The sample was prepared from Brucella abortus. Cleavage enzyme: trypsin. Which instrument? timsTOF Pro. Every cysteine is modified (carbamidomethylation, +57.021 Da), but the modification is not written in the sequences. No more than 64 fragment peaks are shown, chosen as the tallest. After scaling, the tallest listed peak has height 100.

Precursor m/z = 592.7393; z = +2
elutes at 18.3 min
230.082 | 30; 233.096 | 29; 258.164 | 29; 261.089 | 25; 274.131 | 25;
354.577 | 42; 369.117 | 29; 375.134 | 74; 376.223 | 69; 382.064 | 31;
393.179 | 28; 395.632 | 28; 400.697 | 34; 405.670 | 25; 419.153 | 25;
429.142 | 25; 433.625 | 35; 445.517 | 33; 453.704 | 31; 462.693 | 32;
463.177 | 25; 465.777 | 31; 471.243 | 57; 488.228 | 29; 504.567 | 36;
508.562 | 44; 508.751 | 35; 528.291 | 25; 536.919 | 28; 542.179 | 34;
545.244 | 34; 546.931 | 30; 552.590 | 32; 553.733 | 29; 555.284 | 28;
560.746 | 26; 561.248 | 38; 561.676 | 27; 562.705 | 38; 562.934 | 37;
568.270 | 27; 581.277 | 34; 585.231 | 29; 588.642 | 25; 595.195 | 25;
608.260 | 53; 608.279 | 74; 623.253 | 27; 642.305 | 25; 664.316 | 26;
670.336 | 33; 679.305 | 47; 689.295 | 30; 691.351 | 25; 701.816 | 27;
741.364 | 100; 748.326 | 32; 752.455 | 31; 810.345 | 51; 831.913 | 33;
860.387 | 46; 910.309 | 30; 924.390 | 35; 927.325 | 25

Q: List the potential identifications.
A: MENMADAM[Oxidation]QK
Chance of being right: 99%

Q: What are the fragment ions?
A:
mz,ion
233.096,a2
261.089,b2
375.134,b3
462.693,y8²⁺
608.279,y5
679.305,y6
810.345,y7
860.387,y8-CH4SO
910.309,b8
924.390,y8

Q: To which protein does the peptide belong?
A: Alcohol dehydrogenase, zinc-containing (BruAb1_0864, Q57DQ4), residues 293 to 302.

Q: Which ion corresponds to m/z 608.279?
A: The peak at m/z 608.279 comes from y5, that is, the last 5 residues (DAMQK), charge 1+.

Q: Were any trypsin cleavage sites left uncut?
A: Missed sites: 0.